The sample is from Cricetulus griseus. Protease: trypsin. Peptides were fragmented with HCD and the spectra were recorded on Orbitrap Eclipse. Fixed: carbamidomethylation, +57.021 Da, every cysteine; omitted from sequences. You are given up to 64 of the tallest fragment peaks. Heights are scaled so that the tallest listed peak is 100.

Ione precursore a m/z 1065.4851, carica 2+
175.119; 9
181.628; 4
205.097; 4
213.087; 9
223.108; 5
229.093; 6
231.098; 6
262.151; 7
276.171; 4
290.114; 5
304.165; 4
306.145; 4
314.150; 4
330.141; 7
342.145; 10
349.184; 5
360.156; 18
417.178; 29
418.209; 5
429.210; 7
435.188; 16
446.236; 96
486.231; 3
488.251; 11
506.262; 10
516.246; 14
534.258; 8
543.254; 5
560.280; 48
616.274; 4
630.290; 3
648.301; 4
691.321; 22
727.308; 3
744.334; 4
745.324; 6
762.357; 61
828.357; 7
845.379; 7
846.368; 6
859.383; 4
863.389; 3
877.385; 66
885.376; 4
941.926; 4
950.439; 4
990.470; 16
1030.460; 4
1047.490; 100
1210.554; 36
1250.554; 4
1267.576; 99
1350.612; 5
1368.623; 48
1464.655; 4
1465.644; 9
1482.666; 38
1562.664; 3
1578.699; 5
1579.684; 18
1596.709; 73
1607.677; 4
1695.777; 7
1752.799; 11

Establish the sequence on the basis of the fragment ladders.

At charge 2+, a precursor m/z of 1065.4851 gives a neutral mass of 2128.956 Da.

The y series goes from the C-terminus, and its starting value is water plus a proton (19.018):
y1 175.119: +156.101 = R
y2 262.151: +87.032 = S
y3 349.184: +87.033 = S
y4 446.236: +97.052 = P
y5 560.280: +114.044 = N
y6 691.321: +131.041 = M
y7 762.357: +71.036 = A
y8 877.385: +115.028 = D
y9 990.470: +113.085 = L/I
y10 1047.490: +57.020 = G
y11 1210.554: +163.064 = Y
y12 1267.576: +57.022 = G
y14 1482.666: +215.090 = a mass that would fit N + T, or Q + S
y15 1596.709: +114.043 = N
y16 1695.777: +99.068 = V
y17 1752.799: +57.022 = G
Spacing between the final y ion and MH+: 377.16 = a stretch that the mass alone does not identify

From the N-terminus, the b series, with one proton (1.007) as its origin:
b2 231.098: +230.091 = a mass that would fit E + T, or M + V
b4 435.188: +204.090 = a mass that would fit F + G
b5 534.258: +99.070 = V
b6 648.301: +114.043 = N
b8 863.389: +215.088 = a mass that would fit N + T, or Q + S

Between the cleavages of b 231.098 and y 1752.799, by the precursor mass: 147.07 = F

Sequence with mass gaps: <gap 230.091>FGVN<gap 215.088>GYGLDAMNPSSR. L is written for L/I.

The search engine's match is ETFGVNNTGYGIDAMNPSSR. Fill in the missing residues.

ET accounts for the 230.091 gap (calc. 230.090).
NT accounts for the 215.088 gap (calc. 215.091).
Calculated mass 2128.948 Da; observed 2128.956 Da.

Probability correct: 0.99
Interpreted peaks:
175.119 → y1
205.097 → internal FG
213.087 → b2-H2O
229.093 → internal NN
231.098 → b2
262.151 → y2
304.165 → internal FGV
306.145 → internal TFG
330.141 → internal NNT
349.184 → y3
360.156 → b3-H2O
417.178 → b4-H2O
418.209 → internal FGVN
429.210 → y4-NH3
435.188 → b4
446.236 → y4
506.262 → a5
516.246 → b5-H2O
534.258 → b5
543.254 → y5-NH3
560.280 → y5
630.290 → b6-H2O
648.301 → b6
691.321 → y6
744.334 → b7-H2O
762.357 → y7
845.379 → b8-H2O
846.368 → b8-NH3
863.389 → b8
877.385 → y8
941.926 → y18-NH3++
950.439 → y18++
990.470 → y9
1030.460 → y10-NH3
1047.490 → y10
1210.554 → y11
1250.554 → y12-NH3
1267.576 → y12
1464.655 → y14-H2O
1465.644 → y14-NH3
1482.666 → y14
1578.699 → y15-H2O
1579.684 → y15-NH3
1596.709 → y15
1695.777 → y16
1752.799 → y17